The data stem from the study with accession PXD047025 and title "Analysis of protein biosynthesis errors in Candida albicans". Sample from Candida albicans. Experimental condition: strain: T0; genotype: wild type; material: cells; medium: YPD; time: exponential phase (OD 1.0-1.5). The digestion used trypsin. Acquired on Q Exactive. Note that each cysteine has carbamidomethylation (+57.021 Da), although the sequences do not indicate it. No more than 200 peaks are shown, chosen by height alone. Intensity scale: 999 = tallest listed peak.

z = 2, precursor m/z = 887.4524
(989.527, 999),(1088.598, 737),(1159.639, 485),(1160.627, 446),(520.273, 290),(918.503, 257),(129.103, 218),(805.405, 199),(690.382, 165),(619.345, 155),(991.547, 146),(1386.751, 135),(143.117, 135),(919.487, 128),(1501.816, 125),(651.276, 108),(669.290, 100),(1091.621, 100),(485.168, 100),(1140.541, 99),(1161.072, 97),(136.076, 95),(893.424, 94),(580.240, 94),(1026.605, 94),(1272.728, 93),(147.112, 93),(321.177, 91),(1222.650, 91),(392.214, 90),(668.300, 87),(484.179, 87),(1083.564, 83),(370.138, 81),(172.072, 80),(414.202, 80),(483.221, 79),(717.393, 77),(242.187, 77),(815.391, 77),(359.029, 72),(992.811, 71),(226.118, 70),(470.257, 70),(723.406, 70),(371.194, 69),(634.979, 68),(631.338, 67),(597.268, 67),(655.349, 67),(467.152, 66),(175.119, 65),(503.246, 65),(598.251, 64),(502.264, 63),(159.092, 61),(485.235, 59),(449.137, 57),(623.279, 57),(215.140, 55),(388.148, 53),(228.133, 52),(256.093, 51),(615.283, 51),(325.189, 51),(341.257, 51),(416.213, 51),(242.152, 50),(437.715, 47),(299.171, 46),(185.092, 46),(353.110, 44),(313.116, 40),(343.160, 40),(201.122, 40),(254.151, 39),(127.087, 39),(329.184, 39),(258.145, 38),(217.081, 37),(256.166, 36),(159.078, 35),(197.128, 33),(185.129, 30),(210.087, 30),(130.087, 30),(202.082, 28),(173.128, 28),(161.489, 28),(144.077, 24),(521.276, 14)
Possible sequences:
#1 NGTDGGLAVALDAVQASSK - high, 99%
Explained intensity: 60% | From protein: Phospho-2-dehydro-3-deoxyheptonate aldolase, tyrosine-inhibited (ARO4, P79023) | Location: 193-211 | Taxon: Candida albicans | Order not fixed by the main ion series: N1-G2
Fragment matches:
y1-H2O	129.103
y1-NH3	130.087
a2	144.077
y1	147.112
GT internal	159.078
b2	172.072
LA internal	185.129
TD internal	217.081
VQ internal	228.133
GLA internal	242.152
b3-NH3	256.093
AVQ internal	299.171
y3	321.177
DGGL internal	343.160
b4-H2O	370.138
ALDA internal	371.194
b4	388.148
y4	392.214
DAVQ internal	414.202
b6-H2O	484.179
b6-NH3	485.168
y5-H2O	502.264
y5-NH3	503.246
y5	520.273
y5 isotope	521.276
b7-H2O	597.268
b7-NH3	598.251
b7	615.283
y6	619.345
b8-H2O	668.300
b8-NH3	669.290
y7	690.382
y8	805.405
y9	918.503
y10	989.527
y11	1088.598
y12	1159.639
y13	1272.728
y15	1386.751
y16	1501.816